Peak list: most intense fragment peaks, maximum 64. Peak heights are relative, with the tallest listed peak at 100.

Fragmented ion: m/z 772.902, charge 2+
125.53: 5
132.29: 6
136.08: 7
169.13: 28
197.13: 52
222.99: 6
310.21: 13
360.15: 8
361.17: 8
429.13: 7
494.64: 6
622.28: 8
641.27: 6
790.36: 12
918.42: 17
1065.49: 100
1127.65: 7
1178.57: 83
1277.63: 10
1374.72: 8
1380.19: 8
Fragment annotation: {"internal PV-CO": 169.13, "internal PV": 197.13, "internal IPV": 310.21, "y6": 790.36, "y7": 918.42, "y8": 1065.49, "y9": 1178.57, "y10": 1277.63}
Likeliest peptide: GIPVIFQDELEER (0.90)
Modifications: none; Chemical formula: C69H109N17O23; Monoisotopic mass: 1543.7882 Da; Matched intensity: 77%; Bond coverage: 5 of 12; Order not shown by the fragments: G1-P3, D8-R13

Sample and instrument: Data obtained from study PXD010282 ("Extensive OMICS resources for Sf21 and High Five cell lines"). The study covers Spodoptera frugiperda and Trichoplusia ni. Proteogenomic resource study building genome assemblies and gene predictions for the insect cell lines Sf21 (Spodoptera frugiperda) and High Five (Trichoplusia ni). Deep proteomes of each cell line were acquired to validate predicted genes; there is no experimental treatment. The sample: strain: High Five; material: cells; extract: tryptic peptides, high pH reversed-phase prefractionated; method: MaxQuant Andromeda peak list, HCD FTMS. Protein cleavage by trypsin. Multiply charged fragments may be listed at their singly charged m/z, since the data were charge-deconvoluted.